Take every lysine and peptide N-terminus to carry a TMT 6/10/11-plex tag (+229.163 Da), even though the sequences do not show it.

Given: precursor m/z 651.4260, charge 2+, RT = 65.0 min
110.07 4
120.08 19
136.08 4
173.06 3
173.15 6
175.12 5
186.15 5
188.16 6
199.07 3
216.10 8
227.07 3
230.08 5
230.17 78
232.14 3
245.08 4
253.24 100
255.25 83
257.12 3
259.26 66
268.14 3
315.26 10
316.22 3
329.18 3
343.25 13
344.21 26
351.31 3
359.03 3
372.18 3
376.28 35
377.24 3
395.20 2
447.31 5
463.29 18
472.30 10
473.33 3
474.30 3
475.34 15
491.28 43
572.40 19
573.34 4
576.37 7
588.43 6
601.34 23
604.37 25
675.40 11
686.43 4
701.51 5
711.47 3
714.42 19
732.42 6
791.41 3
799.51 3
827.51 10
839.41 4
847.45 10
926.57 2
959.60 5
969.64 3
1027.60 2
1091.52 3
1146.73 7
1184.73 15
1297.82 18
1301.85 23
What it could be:
#1 IEELLVK [50%]
#2 LEELLVK [50%]
Assignments (first sequence): [(230.17, "whole tag"), (376.28, "y1"), (601.34, "b3"), (1301.85, "prec"), (714.42, "b4"), (475.34, "y2"), (343.25, "b1"), (315.26, "a1"), (827.51, "b5"), (472.30, "b2"), (588.43, "y3"), (701.51, "y4"), (959.60, "y6"), (686.43, "a4"), (573.34, "a3"), (799.51, "a5"), (926.57, "b6")]
Likely interfering peptide: NFLAGEEDNVISQVERPVK, charge 4, m/z 651.36; its peaks: b2 491.28, y3 572.40, b3 604.37, b4 675.40, b5 732.42

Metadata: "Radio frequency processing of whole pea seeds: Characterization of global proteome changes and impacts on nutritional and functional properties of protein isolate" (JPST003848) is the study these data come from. The sample was taken from Lathyrus oleraceus subsp. oleraceus. Conditions of this sample: material: seed protein isolate. Protein cleavage by trypsin. Instrument of acquisition: Q Exactive.